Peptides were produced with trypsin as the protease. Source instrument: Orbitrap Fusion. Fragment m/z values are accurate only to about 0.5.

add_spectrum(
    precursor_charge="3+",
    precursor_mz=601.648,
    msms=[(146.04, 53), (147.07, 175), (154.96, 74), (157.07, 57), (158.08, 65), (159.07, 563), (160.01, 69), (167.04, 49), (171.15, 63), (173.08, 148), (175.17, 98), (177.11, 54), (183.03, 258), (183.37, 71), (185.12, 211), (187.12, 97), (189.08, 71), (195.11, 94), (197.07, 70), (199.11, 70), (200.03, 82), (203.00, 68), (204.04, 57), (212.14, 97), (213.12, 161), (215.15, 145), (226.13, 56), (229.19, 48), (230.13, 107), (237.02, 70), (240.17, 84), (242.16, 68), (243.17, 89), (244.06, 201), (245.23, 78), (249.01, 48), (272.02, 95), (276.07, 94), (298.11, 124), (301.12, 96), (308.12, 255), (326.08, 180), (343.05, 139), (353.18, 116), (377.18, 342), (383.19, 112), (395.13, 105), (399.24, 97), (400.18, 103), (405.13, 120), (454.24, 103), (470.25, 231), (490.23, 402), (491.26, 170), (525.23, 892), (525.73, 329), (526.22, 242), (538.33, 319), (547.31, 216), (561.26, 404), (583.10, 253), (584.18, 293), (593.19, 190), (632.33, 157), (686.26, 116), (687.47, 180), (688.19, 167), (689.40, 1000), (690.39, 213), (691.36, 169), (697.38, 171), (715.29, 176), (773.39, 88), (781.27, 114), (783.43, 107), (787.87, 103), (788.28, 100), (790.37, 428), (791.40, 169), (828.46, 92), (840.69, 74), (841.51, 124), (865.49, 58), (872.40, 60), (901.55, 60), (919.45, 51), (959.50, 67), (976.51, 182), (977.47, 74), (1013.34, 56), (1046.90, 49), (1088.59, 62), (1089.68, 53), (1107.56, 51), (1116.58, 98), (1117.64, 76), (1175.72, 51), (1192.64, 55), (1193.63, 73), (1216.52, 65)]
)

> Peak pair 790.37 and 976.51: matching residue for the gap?
The spacing of 186.14 matches tryptophan (W), whose residue mass is 186.08.

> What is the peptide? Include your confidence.
1) ETLGPISEWTGAAITTR (99%)

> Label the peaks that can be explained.
175.17 (y1); 276.07 (y2); 377.18 (y3); 189.08 (y3²⁺); 490.23 (y4); 561.26 (y5); 632.33 (y6); 689.40 (y7); 790.37 (y8); 976.51 (y9); 1192.64 (y11); 1013.34 (b9); 157.07 (y1-H2O); 158.08 (y1-NH3); 773.39 (y8-NH3); 959.50 (y9-NH3); 213.12 (b2-H2O); 383.19 (b4-H2O); 405.13 (b8-H2O²⁺); 203.00 (a2); 470.25 (a5); 159.07 (imm(W)); 491.26 (y4 13C); 690.39 (y7 13C); 791.40 (y8 13C); 977.47 (y9 13C)

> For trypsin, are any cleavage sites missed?
None.

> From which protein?
DEAD-box ATP-dependent RNA helicase 42 (RH42, Q8H0U8), residues 1088 to 1104; it is shared, with other genes numbering 2.

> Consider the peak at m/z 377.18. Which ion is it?
m/z 377.18 corresponds to y3, i.e. the last 3 residues (TTR), charge 1+.